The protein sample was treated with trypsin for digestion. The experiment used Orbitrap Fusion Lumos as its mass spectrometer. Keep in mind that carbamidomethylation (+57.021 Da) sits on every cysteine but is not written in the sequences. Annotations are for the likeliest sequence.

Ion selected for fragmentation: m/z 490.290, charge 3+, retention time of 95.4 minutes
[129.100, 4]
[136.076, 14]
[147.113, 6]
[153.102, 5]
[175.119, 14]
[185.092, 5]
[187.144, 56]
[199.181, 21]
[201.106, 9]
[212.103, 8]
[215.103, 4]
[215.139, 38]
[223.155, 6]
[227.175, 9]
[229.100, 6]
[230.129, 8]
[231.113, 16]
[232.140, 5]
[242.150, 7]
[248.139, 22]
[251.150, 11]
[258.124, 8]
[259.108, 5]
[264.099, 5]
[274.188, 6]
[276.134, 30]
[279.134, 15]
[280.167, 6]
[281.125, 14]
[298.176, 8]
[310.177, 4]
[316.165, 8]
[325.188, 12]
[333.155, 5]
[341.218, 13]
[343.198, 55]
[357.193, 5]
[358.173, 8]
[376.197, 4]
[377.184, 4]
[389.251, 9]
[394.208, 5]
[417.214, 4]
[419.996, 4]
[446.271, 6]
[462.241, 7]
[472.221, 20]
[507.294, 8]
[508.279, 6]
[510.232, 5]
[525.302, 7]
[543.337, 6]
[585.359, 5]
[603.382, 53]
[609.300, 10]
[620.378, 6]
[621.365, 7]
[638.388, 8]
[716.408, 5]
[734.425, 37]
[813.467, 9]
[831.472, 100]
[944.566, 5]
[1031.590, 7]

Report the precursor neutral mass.
Computed: 1467.848 Da. Method: (m/z − 1.00728) × 3.

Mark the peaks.
175.12 -> y(1) +R; 389.25 -> y(3) +TI; 603.38 -> y(5) +LT; 734.43 -> y(6) +M; 831.47 -> y(7) +P; 944.57 -> y(8) +L; 1031.59 -> y(9) +S; 227.18 -> b(2) +LI; 341.22 -> b(3) +N; 525.30 -> b(5) +PS; 638.39 -> b(6) +L; 716.41 -> y(6)-H2O; 813.47 -> y(7)-H2O; 507.29 -> b(5)-H2O; 508.28 -> b(5)-NH3; 620.38 -> b(6)-H2O; 621.37 -> b(6)-NH3; 199.18 -> a(2); 280.17 -> int(PSL-H2O); 298.18 -> int(PSL); 325.19 -> int(INP)

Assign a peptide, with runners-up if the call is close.
LINPSLPMLTTIR - confident, 99%

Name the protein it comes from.
Cilia- and flagella-associated protein 52 (g.14670, A0A1B6GZ07, Cuerna arida), residues 315 to 327.

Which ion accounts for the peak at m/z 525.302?
The peak at m/z 525.302 comes from b(5), that is, the first 5 residues (LINPS), charge 1+.

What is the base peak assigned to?
For m/z 831.472, the assignment is y(7): the last 7 residues (PMLTTIR), charge 1+.